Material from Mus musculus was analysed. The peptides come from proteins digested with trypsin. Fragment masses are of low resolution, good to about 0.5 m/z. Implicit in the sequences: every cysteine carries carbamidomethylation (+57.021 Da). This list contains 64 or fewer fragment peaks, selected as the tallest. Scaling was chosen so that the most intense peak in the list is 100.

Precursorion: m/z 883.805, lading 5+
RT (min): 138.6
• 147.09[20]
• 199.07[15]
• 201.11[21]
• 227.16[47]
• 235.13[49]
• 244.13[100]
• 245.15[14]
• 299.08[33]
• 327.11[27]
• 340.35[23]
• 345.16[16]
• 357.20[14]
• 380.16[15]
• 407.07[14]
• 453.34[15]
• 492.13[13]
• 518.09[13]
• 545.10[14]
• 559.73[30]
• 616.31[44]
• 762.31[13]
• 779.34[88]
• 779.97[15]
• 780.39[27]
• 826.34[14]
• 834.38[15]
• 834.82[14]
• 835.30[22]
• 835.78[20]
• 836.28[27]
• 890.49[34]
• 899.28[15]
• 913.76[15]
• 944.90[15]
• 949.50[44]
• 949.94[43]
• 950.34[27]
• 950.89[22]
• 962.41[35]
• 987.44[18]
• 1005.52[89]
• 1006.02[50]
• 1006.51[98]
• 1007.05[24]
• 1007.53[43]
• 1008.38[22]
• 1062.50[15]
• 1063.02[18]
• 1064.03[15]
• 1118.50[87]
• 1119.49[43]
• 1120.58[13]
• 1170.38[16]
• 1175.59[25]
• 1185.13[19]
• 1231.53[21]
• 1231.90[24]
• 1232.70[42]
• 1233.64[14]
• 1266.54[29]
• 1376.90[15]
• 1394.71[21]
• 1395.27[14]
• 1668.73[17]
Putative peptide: HPYFYAPELLYYAEQYNEILTQCCAEADKESCLTPK [secure, 99%]
Bonds covered: 16 of 35 | Precursor neutral mass: 4413.989 Da | Residues the ladder does not order: H1-P2, Y3-F4, Y5-A6, P7-E8, Y12-E18, T21-Q22, C23-D28, E30-L33
Ions assigned: 147.09 y1 | 227.16 y2-17 | 235.13 b2 | 244.13 y2 | 327.11 y3-18 | 345.16 y3 | 380.16 b3-18 | 545.10 b4 | 559.73 b9^2+ | 616.31 b10^2+ | 779.34 b6 | 834.38 y7 | 834.82 y14^2+ | 949.50 y16^2+ | 962.41 y8 | 987.44 b8-18 | 1005.52 b8 | 1006.02 y17^2+ | 1062.50 y18^2+ | 1118.50 b9 | 1119.49 b9 isotope | 1231.53 b10 | 1394.71 b11 | 1668.73 y14